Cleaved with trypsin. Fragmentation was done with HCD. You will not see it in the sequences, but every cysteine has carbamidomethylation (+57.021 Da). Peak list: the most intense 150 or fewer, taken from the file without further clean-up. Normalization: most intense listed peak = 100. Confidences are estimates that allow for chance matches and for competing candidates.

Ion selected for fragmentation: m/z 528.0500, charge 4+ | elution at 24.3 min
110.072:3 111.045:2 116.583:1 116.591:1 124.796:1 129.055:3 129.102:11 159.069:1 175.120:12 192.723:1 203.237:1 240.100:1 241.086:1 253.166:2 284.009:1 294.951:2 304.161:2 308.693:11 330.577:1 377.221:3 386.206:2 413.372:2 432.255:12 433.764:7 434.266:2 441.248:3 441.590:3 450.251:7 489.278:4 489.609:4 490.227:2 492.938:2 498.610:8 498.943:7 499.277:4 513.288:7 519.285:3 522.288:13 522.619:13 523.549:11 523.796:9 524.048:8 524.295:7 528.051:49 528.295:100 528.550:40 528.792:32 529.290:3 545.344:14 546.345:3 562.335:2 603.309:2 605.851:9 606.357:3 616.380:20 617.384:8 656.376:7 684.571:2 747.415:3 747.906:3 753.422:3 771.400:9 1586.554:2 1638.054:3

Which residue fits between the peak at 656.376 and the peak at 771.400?
Subtraction gives 115.024, which matches the residue mass of aspartate (D) (115.027).

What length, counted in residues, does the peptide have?
17 residues long.

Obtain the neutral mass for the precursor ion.
The calculation (m/z − 1.00728) × 4 returns 2108.171 Da.

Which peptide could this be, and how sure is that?
IREEKDKSKELHAIKER
P(correct): 99%

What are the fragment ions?
H immonium = 110.07, y1 = 175.12, b2-NH3 = 253.17, y2 = 304.16, y5++ = 308.69, y6++ = 377.22, b6++ = 386.21, y3 = 432.26, y7++ = 433.76, y7++ isotope = 434.27, b7-H2O++ = 441.25, b7++ = 450.25, y8-H2O++ = 489.28, b12+++ = 498.61, b12+++ isotope = 498.94, b12+++ 2nd isotope = 499.28, b13+++ = 522.29, b13+++ isotope = 522.62, precursor-H2O++++ = 523.55, precursor-NH3++++ = 523.80, precursor-NH3++++ isotope = 524.05, precursor-NH3++++ 2nd isotope = 524.30, precursor++++ = 528.05, y4 = 545.34, y4 isotope = 546.35, y9++ = 562.34, y10++ = 605.85, y10++ isotope = 606.36, y5 = 616.38, y5 isotope = 617.38, b5 = 656.38, b12++ = 747.42, b6 = 771.40

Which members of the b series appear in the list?
b5, b6, b7, b12 and b13.

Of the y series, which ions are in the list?
y1, y2, y3, y4, y5, y6, y7, y9 and y10.

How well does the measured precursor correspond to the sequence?
The theoretical m/z is 528.0498, which gives an error of +0.3 ppm.